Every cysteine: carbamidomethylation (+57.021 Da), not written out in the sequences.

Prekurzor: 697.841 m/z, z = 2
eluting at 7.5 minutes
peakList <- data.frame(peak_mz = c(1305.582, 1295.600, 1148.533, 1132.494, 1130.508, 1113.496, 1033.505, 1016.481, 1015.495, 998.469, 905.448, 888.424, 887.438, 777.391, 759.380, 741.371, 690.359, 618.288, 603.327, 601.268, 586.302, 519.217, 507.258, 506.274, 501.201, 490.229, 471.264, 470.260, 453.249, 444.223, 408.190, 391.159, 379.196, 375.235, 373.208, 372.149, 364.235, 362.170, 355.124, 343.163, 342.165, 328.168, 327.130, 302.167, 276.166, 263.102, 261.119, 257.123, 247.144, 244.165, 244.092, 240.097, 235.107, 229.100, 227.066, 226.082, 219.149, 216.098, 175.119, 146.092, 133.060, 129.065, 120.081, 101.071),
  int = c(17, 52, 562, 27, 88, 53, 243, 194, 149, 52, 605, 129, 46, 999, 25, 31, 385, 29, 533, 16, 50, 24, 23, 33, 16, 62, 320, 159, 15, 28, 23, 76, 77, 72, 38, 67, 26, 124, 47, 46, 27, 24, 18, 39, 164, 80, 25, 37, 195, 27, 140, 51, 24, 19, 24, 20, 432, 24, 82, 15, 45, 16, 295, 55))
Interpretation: VFDQQSSPMVTR (confident)
Modifications: none
Elemental formula: C59H95N17O20S
Calculated mass: 1393.6660 Da
Share of listed intensity explained: 81%
Backbone bonds with an ion: 11 of 11
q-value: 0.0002
Measured neutral mass: 1393.667 Da
Residues the ladder does not order: none
Annotation: 175.119 = y1; 276.166 = y2; 375.235 = y3; 506.274 = y4; 603.327 = y5; 690.359 = y6; 777.391 = y7; 905.448 = y8; 1033.505 = y9; 1148.533 = y10; 1295.600 = y11; 247.144 = b2; 362.170 = b3; 490.229 = b4; 618.288 = b5; 586.302 = y5-NH3; 759.380 = y7-H2O; 887.438 = y8-H2O; 888.424 = y8-NH3; 444.223 = y8-H2O 2+; 1015.495 = y9-H2O; 1016.481 = y9-NH3; 219.149 = a2; 216.098 = int(QS); 229.100 = int(PM); 235.107 = int(FD-CO); 244.092 = int(DQ); 257.123 = int(QQ); 263.102 = int(FD); 328.168 = int(PMV); 372.149 = int(DQQ); 391.159 = int(FDQ); 519.217 = int(FDQQ); 101.071 = immonium Q; 120.081 = immonium F

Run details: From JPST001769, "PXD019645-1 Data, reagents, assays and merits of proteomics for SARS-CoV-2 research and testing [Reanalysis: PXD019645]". For digestion, trypsin was used. The measurements were made on Orbitrap Fusion Lumos.